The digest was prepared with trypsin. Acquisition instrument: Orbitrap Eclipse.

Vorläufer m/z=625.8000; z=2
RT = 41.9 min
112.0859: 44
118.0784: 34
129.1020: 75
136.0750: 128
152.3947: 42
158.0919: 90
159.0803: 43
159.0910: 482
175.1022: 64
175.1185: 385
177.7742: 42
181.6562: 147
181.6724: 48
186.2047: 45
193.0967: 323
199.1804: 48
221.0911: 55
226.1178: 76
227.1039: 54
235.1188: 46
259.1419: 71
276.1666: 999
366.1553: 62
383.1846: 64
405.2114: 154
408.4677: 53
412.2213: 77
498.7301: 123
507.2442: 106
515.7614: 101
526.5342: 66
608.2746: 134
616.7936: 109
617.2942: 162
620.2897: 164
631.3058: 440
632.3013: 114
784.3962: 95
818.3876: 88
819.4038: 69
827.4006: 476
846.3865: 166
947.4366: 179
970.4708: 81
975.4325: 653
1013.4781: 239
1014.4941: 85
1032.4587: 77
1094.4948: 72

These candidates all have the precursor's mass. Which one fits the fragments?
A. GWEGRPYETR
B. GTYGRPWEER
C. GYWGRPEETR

Best fit: C
b and y ions that find a matching peak: 5 for A, 3 for B and 9 for C.

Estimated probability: 0.99
Interpreted peaks:
m/z 175.1185: y1
m/z 276.1666: y2
m/z 405.2114: y3
m/z 631.3058: y5
m/z 515.7614: y8++
m/z 221.0911: b2
m/z 620.2897: b5
m/z 846.3865: b7
m/z 975.4325: b8
m/z 158.0919: y1-NH3
m/z 259.1419: y2-NH3
m/z 827.4006: y7-NH3
m/z 1013.4781: y8-NH3
m/z 507.2442: y8-NH3++
m/z 193.0967: a2
m/z 947.4366: a8
m/z 616.7936: p-H2O++
m/z 617.2942: p-NH3++
m/z 227.1039: int PE
m/z 112.0859: imm. R-NH3
m/z 136.0750: imm. Y
m/z 159.0910: imm. W